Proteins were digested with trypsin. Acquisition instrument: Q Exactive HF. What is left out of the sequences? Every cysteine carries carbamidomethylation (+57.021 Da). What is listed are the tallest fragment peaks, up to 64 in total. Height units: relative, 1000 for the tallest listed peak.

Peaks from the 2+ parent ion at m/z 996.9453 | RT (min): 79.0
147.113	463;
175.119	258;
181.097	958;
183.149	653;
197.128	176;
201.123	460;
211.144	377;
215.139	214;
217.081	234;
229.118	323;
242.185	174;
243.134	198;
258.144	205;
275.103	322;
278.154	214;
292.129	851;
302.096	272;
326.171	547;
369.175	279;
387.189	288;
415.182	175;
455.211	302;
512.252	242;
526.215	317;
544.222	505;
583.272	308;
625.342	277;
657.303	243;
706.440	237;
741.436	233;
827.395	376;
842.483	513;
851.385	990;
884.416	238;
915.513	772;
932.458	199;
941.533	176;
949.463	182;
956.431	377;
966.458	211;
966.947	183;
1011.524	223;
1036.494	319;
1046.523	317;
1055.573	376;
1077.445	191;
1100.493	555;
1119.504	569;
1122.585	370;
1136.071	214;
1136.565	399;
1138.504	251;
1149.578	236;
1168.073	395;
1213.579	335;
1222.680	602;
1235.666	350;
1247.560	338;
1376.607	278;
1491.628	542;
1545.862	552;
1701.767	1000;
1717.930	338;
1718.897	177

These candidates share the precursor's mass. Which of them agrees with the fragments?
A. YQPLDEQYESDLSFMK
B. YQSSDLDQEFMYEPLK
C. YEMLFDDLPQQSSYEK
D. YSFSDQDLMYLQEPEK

A, that is, YQPLDEQYESDLSFMK. Matched b and y ion counts: 13 for A, 4 for B, 2 for C and 2 for D.

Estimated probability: 99%
Peak identities: y14+ (1701.767) | y14++ (851.385) | b2+ (292.129) | y9+ (1119.504) | int PLD (326.171) | y12+ (1491.628) | y1+ (147.113) | y8+ (956.431) | y7+ (827.395) | y10+ (1247.560) | b2-NH3+ (275.103) | int PLDEQ (583.272) | int PLDE (455.211) | y11+ (1376.607) | y5+ (625.342) | y4+ (512.252) | y2+ (278.154)